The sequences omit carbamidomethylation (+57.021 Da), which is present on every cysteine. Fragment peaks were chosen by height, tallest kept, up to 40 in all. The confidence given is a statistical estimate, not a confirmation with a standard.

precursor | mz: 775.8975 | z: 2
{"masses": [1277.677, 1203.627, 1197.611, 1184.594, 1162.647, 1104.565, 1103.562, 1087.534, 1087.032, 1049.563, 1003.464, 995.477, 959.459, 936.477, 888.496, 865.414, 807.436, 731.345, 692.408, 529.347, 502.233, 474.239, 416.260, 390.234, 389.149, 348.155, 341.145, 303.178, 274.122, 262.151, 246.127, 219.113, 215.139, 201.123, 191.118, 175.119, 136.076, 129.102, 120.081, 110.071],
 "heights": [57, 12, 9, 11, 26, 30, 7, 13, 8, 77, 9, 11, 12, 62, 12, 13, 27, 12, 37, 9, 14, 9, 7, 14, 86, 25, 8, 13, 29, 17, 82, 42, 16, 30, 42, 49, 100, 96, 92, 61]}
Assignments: 175.119 = y1 +R; 303.178 = y2 +Q; 416.260 = y3 +I; 529.347 = y4 +L; 692.408 = y5 +Y; 807.436 = y6 +D; 936.477 = y7 +E; 1049.563 = y8 +L; 1162.647 = y9 +I; 1277.677 = y10 +D; 274.122 = b2 +CL; 389.149 = b3 +D; 502.233 = b4 +I; 246.127 = a2; 474.239 = a4; 136.076 = Imm-Y
Assignment: CLDILEDYLIQR
Estimated confidence: almost certain, 99%
Other contenders: none found
Formula: C68H111N17O22S
Theoretical neutral mass: 1549.7810 Da
Error: -0.4 ppm
Explained intensity: 53%
Bonds covered: 10 of 11

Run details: The sample comes from Homo sapiens. TurboID streptavidin pull-down gel bands; reduction, alkylation, in-gel trypsin digestion. The enzyme used for digestion was trypsin. Precursor fragmentation: HCD.